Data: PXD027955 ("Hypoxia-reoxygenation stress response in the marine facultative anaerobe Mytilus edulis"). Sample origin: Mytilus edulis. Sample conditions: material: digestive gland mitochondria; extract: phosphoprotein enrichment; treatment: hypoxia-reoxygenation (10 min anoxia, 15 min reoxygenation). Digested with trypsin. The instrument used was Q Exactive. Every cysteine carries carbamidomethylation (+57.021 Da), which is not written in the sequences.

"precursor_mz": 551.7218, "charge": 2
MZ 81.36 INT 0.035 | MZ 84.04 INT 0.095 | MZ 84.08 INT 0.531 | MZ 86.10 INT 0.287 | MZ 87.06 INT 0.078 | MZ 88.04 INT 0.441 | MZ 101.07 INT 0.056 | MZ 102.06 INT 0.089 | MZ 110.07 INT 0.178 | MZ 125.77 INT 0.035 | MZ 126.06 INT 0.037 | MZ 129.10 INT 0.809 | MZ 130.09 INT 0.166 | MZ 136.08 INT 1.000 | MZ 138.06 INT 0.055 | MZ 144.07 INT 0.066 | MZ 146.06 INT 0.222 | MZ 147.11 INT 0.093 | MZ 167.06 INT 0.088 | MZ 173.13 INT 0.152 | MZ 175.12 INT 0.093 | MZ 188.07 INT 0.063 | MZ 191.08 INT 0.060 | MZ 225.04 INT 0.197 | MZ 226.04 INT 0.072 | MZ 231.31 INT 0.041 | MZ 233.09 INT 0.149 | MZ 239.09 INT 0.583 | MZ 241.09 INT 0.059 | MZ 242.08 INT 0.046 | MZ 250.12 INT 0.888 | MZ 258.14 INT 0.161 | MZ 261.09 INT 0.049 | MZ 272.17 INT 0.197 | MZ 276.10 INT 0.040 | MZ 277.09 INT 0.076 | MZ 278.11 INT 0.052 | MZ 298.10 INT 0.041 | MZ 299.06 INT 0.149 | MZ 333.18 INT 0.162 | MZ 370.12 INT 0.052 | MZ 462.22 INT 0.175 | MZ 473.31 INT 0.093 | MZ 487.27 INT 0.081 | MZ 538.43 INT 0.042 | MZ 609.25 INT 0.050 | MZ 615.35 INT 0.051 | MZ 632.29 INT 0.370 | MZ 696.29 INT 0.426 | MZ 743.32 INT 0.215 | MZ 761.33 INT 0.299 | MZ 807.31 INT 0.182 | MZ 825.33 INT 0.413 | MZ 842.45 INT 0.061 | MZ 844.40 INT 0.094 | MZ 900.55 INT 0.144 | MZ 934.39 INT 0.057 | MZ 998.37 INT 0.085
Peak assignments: 147.11 [y1 +K], 333.18 [y3 +GE], 462.22 [y4 +E], 609.25 [y5 +M[+15.9949]], 696.29 [y6 +S], 825.33 [y7 +E], 278.11 [b2 +NY], 129.10 [y1-H2O], 130.09 [y1-NH3], 258.14 [y2-H2O], 632.29 [y6-CH4SO], 761.33 [y7-CH4SO], 807.31 [y7-H2O], 261.09 [b2-NH3], 87.06 [a1], 250.12 [a2], 84.04 [Imm-E-H2O], 84.08 [Imm-K-NH3], 102.06 [Imm-E], 136.08 [Imm-Y]
Proposed peptides:
* NYESM[+15.9949]EGEK - 99%
Theoretical neutral mass: 1101.4285 Da; Error: +0.5 ppm; Observed mass: 1101.429 Da; Order not fixed by the main ion series: N1-Y2, G7-E8